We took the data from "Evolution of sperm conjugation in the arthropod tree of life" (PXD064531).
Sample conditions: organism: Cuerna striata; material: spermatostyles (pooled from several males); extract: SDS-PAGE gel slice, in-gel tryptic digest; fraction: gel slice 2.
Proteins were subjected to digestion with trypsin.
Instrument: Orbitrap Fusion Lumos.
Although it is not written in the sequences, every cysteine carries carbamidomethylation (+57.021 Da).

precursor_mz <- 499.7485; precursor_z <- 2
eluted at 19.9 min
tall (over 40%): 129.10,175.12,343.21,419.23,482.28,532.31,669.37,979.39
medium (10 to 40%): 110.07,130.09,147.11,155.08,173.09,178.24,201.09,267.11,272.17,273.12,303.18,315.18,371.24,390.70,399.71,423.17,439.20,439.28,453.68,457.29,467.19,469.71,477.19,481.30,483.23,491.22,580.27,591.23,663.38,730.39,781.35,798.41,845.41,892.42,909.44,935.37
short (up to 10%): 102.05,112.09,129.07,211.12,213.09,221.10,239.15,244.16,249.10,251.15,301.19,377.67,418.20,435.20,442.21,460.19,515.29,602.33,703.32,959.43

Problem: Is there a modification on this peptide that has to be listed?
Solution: No reportable modification.

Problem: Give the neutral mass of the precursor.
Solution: Mass (neutral) 997.482 Da, computed as (m/z − 1.00728) × 2.

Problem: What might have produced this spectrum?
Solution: {"AEEHISGGAK": 0.99}

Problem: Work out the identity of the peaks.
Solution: 102.05 is imm E, 110.07 is imm H, 129.10 is y1-H2O, 130.09 is y1-NH3, 147.11 is y1, 173.09 is a2, 201.09 is b2, 273.12 is int. SGGA, 390.70 is y8-H2O^2, 399.71 is y8^2, 419.23 is y5, 439.20 is a4, 467.19 is b4, 532.31 is y6, 580.27 is b5, 669.37 is y7, 781.35 is b8, 798.41 is y8, 909.44 is y9-H2O

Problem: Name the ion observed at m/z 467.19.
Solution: It is b4 at m/z 467.19: the first 4 residues (AEEH), charge 1+.

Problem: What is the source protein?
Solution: Glyceraldehyde 3-phosphate dehydrogenase NAD(P) binding domain-containing protein (g.25440, A0A1B6EKT3, Cuerna arida), residues 225 to 234.

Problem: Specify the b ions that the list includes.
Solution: b2, b4, b5 and b8.

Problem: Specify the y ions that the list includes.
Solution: y1, y5, y6, y7 and y8.